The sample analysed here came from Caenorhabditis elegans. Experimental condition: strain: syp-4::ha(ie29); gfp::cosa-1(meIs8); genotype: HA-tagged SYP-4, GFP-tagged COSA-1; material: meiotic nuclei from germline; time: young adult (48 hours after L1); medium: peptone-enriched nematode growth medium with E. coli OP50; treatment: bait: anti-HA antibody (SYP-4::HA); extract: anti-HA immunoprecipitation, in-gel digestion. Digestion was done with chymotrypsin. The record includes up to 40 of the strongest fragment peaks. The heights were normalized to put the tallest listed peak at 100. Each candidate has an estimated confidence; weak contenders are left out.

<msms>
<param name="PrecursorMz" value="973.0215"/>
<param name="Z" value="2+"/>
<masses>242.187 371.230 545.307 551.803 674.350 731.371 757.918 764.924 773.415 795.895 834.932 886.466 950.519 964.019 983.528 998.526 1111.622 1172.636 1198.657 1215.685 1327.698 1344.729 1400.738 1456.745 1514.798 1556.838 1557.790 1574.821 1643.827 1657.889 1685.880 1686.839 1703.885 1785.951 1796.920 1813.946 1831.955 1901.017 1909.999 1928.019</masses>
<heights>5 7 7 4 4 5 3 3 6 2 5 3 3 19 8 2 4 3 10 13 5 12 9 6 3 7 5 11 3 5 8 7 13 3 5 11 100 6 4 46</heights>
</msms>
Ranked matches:
  LKETEESKARVEREQL	firm, 99%
Modifications: none
Formula: C81H141N25O30
Calculated mass: 1944.0276 Da
Source protein: ATP synthase F(0) complex subunit B2, mitochondrial (asb-2, Q19126)
Location: 254-269
Organism: Caenorhabditis elegans
Measured neutral mass: 1944.028 Da
Residues the ladder does not order: T4-E5, S7-R10
Annotation: y4 at 545.307, y5 at 674.350, y6 at 773.415, y10 at 1215.685, y11 at 1344.729, y13 at 1574.821, y15 at 1831.955, b2 at 242.187, b3 at 371.230, b10 at 1172.636, b12 at 1400.738, b13 at 1556.838, b14 at 1685.880, b15 at 1813.946, y8-NH3 at 983.528, y9-NH3 at 1111.622, y10-NH3 at 1198.657, y11-NH3 at 1327.698, y12-NH3 at 1456.745, y13-NH3 at 1557.790, y14-NH3 at 1686.839, b9-H2O at 998.526, b14-NH3 2+ at 834.932, b15-NH3 at 1796.920, a14 at 1657.889, a15 at 1785.951, precursor-H2O 2+ at 964.019